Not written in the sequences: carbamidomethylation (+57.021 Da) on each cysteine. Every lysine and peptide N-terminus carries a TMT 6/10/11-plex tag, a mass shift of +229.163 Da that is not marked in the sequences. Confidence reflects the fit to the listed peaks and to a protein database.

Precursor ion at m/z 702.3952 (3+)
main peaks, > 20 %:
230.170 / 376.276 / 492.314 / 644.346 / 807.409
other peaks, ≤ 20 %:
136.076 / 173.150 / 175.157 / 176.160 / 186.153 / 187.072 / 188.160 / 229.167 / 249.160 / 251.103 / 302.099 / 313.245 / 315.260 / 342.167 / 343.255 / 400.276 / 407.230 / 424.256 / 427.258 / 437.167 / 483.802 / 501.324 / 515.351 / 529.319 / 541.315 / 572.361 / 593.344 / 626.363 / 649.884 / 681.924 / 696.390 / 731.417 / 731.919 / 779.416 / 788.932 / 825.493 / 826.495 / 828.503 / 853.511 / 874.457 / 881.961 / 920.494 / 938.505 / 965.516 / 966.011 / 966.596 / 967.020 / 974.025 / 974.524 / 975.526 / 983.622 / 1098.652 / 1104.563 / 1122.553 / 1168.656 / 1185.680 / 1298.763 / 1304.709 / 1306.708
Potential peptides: {"IGEDYISDLD(-h2o)QLRK": "very likely"}
Theoretical neutral mass: 2104.1570 Da | Precursor mass error: +3.2 ppm | Intensity explained: 76%
What each peak is:
Y immonium 136.076
int. GE 187.072
tag ion 230.170
int. GED 302.099
a1 315.260
b1 343.255
y1 376.276
b2 400.276
y5-NH3 2+ 427.258
y6-NH3 2+ 483.802
y6 2+ 492.314
a3 501.324
y2-NH3 515.351
b3 529.319
y7-NH3 2+ 541.315
y8 2+ 593.344
b4 644.346
y9 2+ 649.884
prec-H2O 3+ 696.390
y10 2+ 731.417
y10 2+ isotope 731.919
a5 779.416
y11 2+ 788.932
b5 807.409
y5-NH3 853.511
y13 2+ 881.961
b6 920.494
y6-NH3 966.596
y6 983.622
y7 1098.652
b8 1122.553
y8-NH3 1168.656
y8 1185.680
y9 1298.763

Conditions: Taxon: Mus musculus. Sample conditions: strain: C57BL/6 background; material: tibialis anterior muscle; health: mixed: healthy and Duchenne muscular dystrophy models; time: 16 weeks of age; multiplexed genotypes: wild type, mdx, mdx52 (3 mice each); fraction: IEF fraction 49. The proteins had been digested by trypsin. For these measurements the instrument was Q Exactive and fragmentation was done by HCD.